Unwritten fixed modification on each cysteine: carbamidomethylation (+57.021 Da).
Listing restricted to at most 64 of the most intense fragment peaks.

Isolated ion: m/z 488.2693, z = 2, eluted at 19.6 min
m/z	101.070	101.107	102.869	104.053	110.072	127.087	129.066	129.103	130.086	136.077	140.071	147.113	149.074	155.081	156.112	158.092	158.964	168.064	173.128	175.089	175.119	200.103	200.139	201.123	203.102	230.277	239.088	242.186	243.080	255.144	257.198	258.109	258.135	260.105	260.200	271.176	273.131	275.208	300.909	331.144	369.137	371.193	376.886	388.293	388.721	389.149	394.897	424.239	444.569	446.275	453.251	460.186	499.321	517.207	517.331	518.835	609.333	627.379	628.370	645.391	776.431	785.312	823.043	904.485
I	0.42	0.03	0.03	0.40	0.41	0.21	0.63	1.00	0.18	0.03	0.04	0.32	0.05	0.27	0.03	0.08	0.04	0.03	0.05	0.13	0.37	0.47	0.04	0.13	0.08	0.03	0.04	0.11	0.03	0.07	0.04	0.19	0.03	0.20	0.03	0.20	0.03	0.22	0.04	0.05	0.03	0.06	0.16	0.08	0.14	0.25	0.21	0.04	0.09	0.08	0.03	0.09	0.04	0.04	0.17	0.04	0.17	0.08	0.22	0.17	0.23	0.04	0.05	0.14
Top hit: AGAMQEIKK - 0.99
Molecular formula: C41H74N12O13S
Error: +2.2 ppm
Cleavages seen: 8 of 8
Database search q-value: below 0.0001
Observed mass: 974.524 Da
Order not shown by the fragments: none
Ions assigned: a2 101.070, imm(K) 101.107, imm(M) 104.053, b2 129.066, y1-H2O 129.103, y1-NH3 130.086, y1 147.113, b3 200.103, IK internal 242.186, y2-H2O 257.198, QE internal 258.109, MQ internal 260.105, y2 275.208, b4 331.144, QEI internal 371.193, y3 388.293, y6++ 388.721, MQE internal 389.149, y7++ 424.239, AMQE internal 460.186, y4-H2O 499.321, y4 517.331, y5-H2O 627.379, y5-NH3 628.370, y5 645.391, y6 776.431, y8 904.485

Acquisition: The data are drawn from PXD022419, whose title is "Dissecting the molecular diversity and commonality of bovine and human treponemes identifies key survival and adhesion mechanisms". Sample details: material: cell pellet. Enzyme used for proteolysis: trypsin. Measurements were performed with Q Exactive as the instrument.